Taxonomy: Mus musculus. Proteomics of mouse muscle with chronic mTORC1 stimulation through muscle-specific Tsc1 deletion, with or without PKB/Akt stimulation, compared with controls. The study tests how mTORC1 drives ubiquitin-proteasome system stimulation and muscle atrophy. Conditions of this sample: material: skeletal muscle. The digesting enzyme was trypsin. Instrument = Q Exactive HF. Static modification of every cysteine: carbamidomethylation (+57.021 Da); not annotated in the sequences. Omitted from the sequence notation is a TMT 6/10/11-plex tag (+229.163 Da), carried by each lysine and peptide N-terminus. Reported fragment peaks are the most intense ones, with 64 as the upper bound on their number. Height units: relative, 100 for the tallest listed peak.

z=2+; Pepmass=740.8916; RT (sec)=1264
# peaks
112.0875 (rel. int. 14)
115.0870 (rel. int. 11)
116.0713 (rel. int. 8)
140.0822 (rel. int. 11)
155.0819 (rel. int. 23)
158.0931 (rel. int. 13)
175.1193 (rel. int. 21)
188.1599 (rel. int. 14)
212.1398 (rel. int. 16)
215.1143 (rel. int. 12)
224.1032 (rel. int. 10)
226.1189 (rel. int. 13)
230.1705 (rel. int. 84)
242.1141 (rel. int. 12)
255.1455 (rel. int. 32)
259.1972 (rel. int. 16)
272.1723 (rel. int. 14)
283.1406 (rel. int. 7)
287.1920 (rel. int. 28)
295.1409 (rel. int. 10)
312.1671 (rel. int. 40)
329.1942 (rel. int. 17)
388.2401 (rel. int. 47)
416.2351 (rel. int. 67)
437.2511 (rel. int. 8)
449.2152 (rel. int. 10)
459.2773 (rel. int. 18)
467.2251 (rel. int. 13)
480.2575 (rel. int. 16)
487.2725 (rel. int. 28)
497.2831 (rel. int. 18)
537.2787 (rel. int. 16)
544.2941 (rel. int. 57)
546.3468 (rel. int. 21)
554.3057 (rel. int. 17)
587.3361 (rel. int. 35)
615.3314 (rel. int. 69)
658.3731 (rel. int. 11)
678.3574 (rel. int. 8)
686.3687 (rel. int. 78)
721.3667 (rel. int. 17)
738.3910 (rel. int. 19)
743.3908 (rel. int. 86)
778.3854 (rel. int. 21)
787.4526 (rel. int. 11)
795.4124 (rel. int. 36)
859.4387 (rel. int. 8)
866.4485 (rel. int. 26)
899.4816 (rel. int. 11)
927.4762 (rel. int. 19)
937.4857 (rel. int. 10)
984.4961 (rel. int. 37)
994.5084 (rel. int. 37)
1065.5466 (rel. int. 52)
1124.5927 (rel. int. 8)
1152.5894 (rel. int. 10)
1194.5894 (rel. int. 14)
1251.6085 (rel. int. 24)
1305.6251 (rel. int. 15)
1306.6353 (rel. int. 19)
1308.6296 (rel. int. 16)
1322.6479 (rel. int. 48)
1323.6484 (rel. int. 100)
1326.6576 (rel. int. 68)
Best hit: GEAGAAGPSGPAGPR
Confidence: firm
Alternative assignments: none in contention
Modifications: only the fixed ones; Calculated monoisotopic mass: 1479.7633 Da; Mass error: +3.6 ppm; Matched intensity: 74%; Bond coverage: 12 of 14; Protein: Collagen alpha-2(I) chain (Col1a2, Q01149); Residues: 700-714; Taxon: Mus musculus; Residues whose order the peaks leave open: P8-S9, P11-A12
Ion assignments: 112.0875 [immonium R-NH3], 155.0819 [int(GP)], 158.0931 [y1-NH3], 175.1193 [y1], 224.1032 [int(GPS-H2O)], 226.1189 [int(AGP)], 230.1705 [intact tag], 242.1141 [int(GPS)], 255.1455 [y2-NH3], 259.1972 [a1], 272.1723 [y2], 283.1406 [int(GPAG)], 287.1920 [b1], 312.1671 [y3-NH3], 329.1942 [y3], 388.2401 [a2], 416.2351 [b2], 459.2773 [a3], 467.2251 [int(PSGPAG)], 480.2575 [y5-NH3], 487.2725 [b3], 497.2831 [y5], 537.2787 [y6-NH3], 544.2941 [b4], 554.3057 [y6], 587.3361 [a5], 615.3314 [b5], 658.3731 [a6], 686.3687 [b6], 721.3667 [y8-NH3], 738.3910 [y8], 743.3908 [b7], 778.3854 [y9-NH3], 795.4124 [y9], 866.4485 [y10], 899.4816 [a9], 927.4762 [b9], 937.4857 [y11], 984.4961 [b10], 994.5084 [y12], 1065.5466 [y13], 1124.5927 [a12], 1152.5894 [b12], 1194.5894 [y14]